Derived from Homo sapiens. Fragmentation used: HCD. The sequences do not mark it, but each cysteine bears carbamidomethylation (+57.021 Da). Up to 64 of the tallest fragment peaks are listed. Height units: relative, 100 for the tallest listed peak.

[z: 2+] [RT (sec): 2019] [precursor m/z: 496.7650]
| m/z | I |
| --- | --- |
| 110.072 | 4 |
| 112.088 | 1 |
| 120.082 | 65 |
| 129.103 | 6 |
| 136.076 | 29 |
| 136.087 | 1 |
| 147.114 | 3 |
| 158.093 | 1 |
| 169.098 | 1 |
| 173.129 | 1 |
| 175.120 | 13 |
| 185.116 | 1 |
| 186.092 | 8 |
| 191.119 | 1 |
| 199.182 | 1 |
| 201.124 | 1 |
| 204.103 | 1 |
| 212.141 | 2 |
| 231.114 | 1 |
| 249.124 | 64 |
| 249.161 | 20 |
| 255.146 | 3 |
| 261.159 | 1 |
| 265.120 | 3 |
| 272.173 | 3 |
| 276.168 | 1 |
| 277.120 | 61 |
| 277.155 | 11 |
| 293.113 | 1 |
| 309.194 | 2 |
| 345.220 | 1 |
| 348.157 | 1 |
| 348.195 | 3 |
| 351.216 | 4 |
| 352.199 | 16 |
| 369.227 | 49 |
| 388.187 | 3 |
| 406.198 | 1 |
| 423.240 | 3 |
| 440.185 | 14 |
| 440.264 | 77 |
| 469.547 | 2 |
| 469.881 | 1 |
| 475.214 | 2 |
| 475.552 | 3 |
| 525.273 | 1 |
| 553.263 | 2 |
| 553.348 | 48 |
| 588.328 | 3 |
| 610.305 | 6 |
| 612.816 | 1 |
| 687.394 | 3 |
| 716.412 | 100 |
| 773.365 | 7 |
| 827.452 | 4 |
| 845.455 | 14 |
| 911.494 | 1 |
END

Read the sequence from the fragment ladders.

Precursor at m/z 496.7650 and 2+, hence neutral mass 991.515 Da.

y ions read from the C-terminal end; the starting point is water plus a proton (19.018):
y1 175.120: +156.102 = R
y2 272.173: +97.053 = P
y3 369.227: +97.054 = P
y4 440.264: +71.037 = A
y5 553.348: +113.084 = L/I
y6 716.412: +163.064 = Y
y7 845.455: +129.043 = E
Gap from the last y ion to MH+: 147.07 = F

From a start of one proton (1.007), the b ions read from the N-terminal end:
b2 277.120: +276.113 = a mass that would fit E + F
b3 440.185: +163.065 = Y
b4 553.263: +113.078 = L/I

FEYLAPPR is the matched peptide, and its calculated mass is 991.513 Da. The masses do not tell L from I, so that choice is not read from the ladders.

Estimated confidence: 99%
Assigned peaks:
mz,ion
716.412,y6
440.264,y4
120.082,imm(F)
249.124,a2
277.120,b2
369.227,y3
553.348,y5
136.076,imm(Y)
249.161,internal YL-CO
352.199,y3-NH3
440.185,b3
845.455,y7
175.120,y1
277.155,internal YL
351.216,y3-H2O
827.452,y7-H2O
272.173,y2
255.146,y2-NH3
348.195,internal YLA
265.120,internal EY-CO
388.187,internal EYL-H2O
423.240,y4-NH3
553.263,b4
406.198,internal EYL
525.273,a4
158.093,y1-NH3
112.088,imm(R-NH3)
293.113,internal EY
169.098,internal AP